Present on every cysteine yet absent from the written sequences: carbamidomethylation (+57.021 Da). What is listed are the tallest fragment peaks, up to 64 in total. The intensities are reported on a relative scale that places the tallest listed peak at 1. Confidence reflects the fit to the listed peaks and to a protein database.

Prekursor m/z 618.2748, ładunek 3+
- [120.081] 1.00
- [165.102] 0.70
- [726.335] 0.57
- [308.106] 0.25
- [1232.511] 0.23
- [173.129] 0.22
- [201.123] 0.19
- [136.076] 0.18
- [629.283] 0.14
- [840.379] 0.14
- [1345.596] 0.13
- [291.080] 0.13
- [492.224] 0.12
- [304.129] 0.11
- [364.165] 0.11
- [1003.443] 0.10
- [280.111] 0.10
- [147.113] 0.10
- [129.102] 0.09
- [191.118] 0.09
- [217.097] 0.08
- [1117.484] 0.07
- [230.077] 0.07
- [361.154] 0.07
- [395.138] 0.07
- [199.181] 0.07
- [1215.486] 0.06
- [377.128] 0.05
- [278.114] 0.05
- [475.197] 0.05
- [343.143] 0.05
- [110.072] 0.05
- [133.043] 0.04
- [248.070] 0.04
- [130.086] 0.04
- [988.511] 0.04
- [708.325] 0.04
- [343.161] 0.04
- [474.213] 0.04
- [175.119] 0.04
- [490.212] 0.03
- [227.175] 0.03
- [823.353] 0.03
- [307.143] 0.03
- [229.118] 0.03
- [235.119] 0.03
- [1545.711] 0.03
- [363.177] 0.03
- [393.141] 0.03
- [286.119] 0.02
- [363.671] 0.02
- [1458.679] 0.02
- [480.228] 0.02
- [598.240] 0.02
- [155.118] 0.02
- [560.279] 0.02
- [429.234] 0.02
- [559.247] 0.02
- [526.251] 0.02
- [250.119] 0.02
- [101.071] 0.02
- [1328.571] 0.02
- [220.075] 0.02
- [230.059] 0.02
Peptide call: FCSLLDNYNPHQGCK (prob. 99%)
Chemical formula: C79H117N23O25S2
Theoretical neutral mass: 1851.8032 Da
Precursor mass error: -0.4 ppm
Cleavages seen: 13 of 14
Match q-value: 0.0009
Observed mass: 1851.803 Da
Order not fixed by the main ion series: F1-C2
Interpreted peaks:
- [120.081] 1.00 immonium F
- [165.102] 0.70 unknown
- [726.335] 0.57 y6
- [308.106] 0.25 b2
- [1232.511] 0.23 y10
- [173.129] 0.22 int(SL-28)
- [201.123] 0.19 int(SL)
- [136.076] 0.18 immonium Y
- [629.283] 0.14 y5
- [840.379] 0.14 y7
- [1345.596] 0.13 y11
- [291.080] 0.13 unknown
- [492.224] 0.12 y4
- [304.129] 0.11 unknown
- [364.165] 0.11 y3
- [1003.443] 0.10 y8
- [280.111] 0.10 a2
- [147.113] 0.10 y1
- [129.102] 0.09 y1-18
- [191.118] 0.09 unknown
- [217.097] 0.08 unknown
- [1117.484] 0.07 y9
- [230.077] 0.07 int(DN)
- [361.154] 0.07 int(CSL)
- [395.138] 0.07 b3
- [199.181] 0.07 int(LL-28)
- [1215.486] 0.06 y10-17
- [377.128] 0.05 b3-18
- [278.114] 0.05 int(NY)
- [475.197] 0.05 y4-17
- [343.143] 0.05 int(CSL-18)
- [110.072] 0.05 immonium H
- [133.043] 0.04 immonium C(cam)
- [248.070] 0.04 int(CS)
- [130.086] 0.04 y1-17
- [988.511] 0.04 unknown
- [708.325] 0.04 unknown
- [343.161] 0.04 int(LDN)
- [474.213] 0.04 y4-18
- [175.119] 0.04 unknown
- [490.212] 0.03 b4-18
- [227.175] 0.03 int(LL)
- [823.353] 0.03 y7-17
- [307.143] 0.03 y2
- [229.118] 0.03 int(LD)
- [235.119] 0.03 int(PH)
- [1545.711] 0.03 y13
- [363.177] 0.03 int(PHQ)
- [393.141] 0.03 int(DNY)
- [286.119] 0.02 unknown
- [363.671] 0.02 y6(2+)
- [1458.679] 0.02 y12
- [480.228] 0.02 unknown
- [598.240] 0.02 unknown
- [155.118] 0.02 unknown
- [560.279] 0.02 unknown
- [429.234] 0.02 int(SLLD)
- [559.247] 0.02 y9(2+)
- [526.251] 0.02 unknown
- [250.119] 0.02 int(NY-28)
- [101.071] 0.02 immonium Q
- [1328.571] 0.02 y11-17
- [220.075] 0.02 int(CS-28)
- [230.059] 0.02 int(CS-18)

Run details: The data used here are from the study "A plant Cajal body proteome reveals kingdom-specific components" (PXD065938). Sample species: Nicotiana benthamiana. Proteolytic enzyme: trypsin. Charge deconvolution was applied to those fragments whose charge was readable.